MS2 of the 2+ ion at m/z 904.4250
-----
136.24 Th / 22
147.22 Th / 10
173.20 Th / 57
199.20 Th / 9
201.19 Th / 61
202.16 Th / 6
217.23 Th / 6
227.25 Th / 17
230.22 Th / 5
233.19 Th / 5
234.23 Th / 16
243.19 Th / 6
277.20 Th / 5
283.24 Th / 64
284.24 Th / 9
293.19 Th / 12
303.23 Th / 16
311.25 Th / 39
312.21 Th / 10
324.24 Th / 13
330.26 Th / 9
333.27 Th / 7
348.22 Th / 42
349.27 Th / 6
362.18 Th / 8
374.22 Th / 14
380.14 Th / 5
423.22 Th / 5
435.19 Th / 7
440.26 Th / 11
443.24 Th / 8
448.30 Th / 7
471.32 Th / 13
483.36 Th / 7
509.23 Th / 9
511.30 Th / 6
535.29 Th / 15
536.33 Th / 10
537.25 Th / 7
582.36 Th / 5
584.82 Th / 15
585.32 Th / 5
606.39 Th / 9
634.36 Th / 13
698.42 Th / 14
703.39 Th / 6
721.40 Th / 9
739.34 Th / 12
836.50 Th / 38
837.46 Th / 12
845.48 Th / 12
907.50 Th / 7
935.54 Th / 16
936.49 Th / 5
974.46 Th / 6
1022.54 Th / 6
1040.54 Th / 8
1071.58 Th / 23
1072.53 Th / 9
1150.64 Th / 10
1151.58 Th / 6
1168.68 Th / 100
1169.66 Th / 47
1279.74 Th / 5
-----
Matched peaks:
y1	147.22
y2	234.23
y3	333.27
y4	448.30
y5	535.29
y6	698.42
y7	845.48
y7²⁺	423.22
y8	974.46
y9	1071.58
y10	1168.68
y10²⁺	584.82
b2	201.19
b3	348.22
b4	511.30
y2-NH3	217.23
y10-H2O	1150.64
y11-H2O	1279.74
b3-H2O	330.26
a2	173.20
a4	483.36
a8	935.54
Y immonium	136.24
y9+i	1072.53
y10+i	1169.66
Peptide call: SIFYEPPEFYSDVSK
Posterior probability: 99%
Runners-up: nothing close
Precursor error: +0.1 ppm; Matched intensity: 54%; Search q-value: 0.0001; Protein match: Apoptosis-inducing factor 1, mitochondrial (LOC412212, A0A7M7GQU6); Taxon: Apis mellifera; Observed mass: 1806.835 Da; Order not shown by the fragments: S1-I2

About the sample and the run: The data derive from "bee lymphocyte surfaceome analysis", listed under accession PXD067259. Sample species: Apis mellifera. Proteolysis: trypsin. Fragmentation: HCD; instrument: Orbitrap Exploris 240. MS2 resolution: low (0.5 m/z tolerance).